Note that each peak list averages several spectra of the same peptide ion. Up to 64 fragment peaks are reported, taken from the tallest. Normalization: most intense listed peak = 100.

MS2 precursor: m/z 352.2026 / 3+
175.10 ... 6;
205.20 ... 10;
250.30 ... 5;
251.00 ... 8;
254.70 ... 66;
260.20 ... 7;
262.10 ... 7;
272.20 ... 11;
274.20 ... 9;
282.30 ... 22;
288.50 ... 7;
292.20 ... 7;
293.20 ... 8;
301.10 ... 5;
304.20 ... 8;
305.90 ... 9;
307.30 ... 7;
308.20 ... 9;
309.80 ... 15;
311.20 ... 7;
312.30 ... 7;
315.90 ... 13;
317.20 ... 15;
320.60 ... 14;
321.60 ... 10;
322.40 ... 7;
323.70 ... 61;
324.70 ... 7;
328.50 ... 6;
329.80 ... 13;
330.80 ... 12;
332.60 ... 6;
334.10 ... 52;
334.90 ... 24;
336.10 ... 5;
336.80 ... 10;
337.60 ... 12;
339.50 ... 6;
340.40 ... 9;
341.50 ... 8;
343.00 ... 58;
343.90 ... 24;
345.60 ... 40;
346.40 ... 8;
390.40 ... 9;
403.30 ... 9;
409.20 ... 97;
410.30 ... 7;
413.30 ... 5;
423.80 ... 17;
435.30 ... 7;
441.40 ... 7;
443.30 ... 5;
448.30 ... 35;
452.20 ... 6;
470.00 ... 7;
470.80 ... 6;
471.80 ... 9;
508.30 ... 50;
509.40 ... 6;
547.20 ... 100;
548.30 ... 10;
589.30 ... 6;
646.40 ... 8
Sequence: KYVGVVFDK
Probability: 99%
Molecular formula: C51H79N11O13
Theoretical neutral mass: 1053.5859 Da
Explained intensity: 45%
Residues the ladder does not order: K1-Y2, V3-G4, D8-K9
Annotation:
mz,ion
262.10,y(2)
409.20,y(3)
205.20,y(3)^2
508.30,y(4)
254.70,y(4)^2
304.20,y(5)^2
292.20,b(2)
448.30,b(4)
547.20,b(5)
646.40,b(6)
323.70,b(6)^2
274.20,b(5)^2 or b(2)-H2O
410.30,y(3) M+1
509.40,y(4) M+1
548.30,b(5) M+1

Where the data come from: The origin of the sample is Schizosaccharomyces pombe. Precursor fragmentation: CID. Fragment m/z values are accurate only to about 0.5.